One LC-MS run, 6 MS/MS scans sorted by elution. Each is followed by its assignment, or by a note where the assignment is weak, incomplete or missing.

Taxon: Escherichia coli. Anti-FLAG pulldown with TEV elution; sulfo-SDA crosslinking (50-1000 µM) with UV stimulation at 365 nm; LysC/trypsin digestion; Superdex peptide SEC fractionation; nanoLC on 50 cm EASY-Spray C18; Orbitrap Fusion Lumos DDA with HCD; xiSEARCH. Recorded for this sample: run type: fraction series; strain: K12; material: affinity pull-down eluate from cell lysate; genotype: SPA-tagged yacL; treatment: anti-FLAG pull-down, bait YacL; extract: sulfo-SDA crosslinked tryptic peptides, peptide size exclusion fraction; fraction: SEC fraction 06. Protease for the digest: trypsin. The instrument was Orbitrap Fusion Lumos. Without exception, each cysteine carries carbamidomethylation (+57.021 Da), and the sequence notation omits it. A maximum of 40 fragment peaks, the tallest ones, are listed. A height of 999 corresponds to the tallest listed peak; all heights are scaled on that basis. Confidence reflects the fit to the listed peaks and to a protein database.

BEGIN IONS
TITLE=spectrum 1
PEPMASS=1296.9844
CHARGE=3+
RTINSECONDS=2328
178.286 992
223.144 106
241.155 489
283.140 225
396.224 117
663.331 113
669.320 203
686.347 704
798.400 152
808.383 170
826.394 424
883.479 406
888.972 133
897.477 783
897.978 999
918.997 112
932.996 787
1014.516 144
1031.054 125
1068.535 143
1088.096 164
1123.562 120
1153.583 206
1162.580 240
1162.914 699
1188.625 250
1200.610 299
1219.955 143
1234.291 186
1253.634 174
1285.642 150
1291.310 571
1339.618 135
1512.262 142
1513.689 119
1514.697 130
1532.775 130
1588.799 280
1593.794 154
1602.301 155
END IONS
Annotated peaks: no assignments
Candidate: no confident match

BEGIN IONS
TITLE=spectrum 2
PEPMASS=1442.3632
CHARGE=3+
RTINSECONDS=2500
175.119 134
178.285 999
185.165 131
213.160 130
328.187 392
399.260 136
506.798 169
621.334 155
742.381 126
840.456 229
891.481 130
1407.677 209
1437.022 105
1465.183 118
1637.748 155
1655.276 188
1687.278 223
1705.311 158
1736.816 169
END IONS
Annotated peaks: y1 175.119, y8++ 506.798, y11++ 621.334, y15++ 840.456, b2 213.160, b3 328.187, a2 185.165
Candidate: LVDVAQDLVVTEDDCGTHEGIM[Oxidation]MTPVIEGGDVKEPLRDR
ID confidence: 35%
Next best: LVDVAQDLVVTEDDCGTHEGIMM[Oxidation]TPVIEGGDVKEPLRDR, 25%
The fragments leave the site open.

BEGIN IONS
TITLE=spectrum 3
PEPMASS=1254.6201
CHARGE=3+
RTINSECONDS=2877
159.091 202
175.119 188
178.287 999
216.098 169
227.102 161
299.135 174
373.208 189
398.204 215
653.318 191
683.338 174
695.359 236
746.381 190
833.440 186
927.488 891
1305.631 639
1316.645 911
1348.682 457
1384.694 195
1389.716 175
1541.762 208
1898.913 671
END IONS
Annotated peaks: no assignments
Candidate: no confident match

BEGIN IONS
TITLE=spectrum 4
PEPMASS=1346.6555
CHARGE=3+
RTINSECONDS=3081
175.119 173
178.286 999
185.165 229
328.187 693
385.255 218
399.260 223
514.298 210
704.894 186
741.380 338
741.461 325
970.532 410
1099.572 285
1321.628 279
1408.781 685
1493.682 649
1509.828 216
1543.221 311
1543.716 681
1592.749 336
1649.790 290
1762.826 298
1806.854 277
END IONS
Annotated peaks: y1 175.119, y3 385.255, y4 514.298, y6 741.461, y9 970.532, y10 1099.572, y13 1408.781, y13++ 704.894, y14 1509.828, y27++ 1493.682, y28++ 1543.221, y29++ 1592.749, b3 328.187, b7 741.380, b33++ 1762.826, a2 185.165, y28++ M+1 1543.716
Candidate: LVDVAQDLVVTEDDCGTHEGIMMTPVIEGGDVKEPLR
ID confidence: 90%
Next best: none
Precursor mass error: +0.4 ppm
Protein: DNA-directed RNA polymerase subunit beta' (rpoC, P0A8T8)
Location: 800-836

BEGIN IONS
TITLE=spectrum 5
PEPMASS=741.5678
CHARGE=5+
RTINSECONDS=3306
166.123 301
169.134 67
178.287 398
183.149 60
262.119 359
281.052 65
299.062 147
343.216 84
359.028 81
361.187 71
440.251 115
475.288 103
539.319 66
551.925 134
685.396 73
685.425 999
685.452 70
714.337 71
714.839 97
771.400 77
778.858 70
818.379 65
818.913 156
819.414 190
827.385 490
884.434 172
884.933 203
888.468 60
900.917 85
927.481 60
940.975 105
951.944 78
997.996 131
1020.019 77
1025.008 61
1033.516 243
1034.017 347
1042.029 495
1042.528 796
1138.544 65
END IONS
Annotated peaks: no assignments
Candidate: none found

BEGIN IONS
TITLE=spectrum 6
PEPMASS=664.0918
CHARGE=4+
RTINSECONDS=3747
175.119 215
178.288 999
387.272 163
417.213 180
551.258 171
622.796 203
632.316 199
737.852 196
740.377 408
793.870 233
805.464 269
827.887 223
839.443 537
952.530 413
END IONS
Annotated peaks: y1 175.119, y3 387.272, y10++ 622.796, y12++ 737.852, b6 740.377, b7 839.443, b8 952.530, internal PGYV 417.213
Candidate: KFFPGYVLVQMVM[Oxidation]NDASWHLVR
ID confidence: 80%
Next best: KFFPGYVLVQM[Oxidation]VMNDASWHLVR, 5%
The fragments leave the site open.
Protein: Transcription termination/antitermination protein NusG (nusG, P0AFG1)
Location: 63-84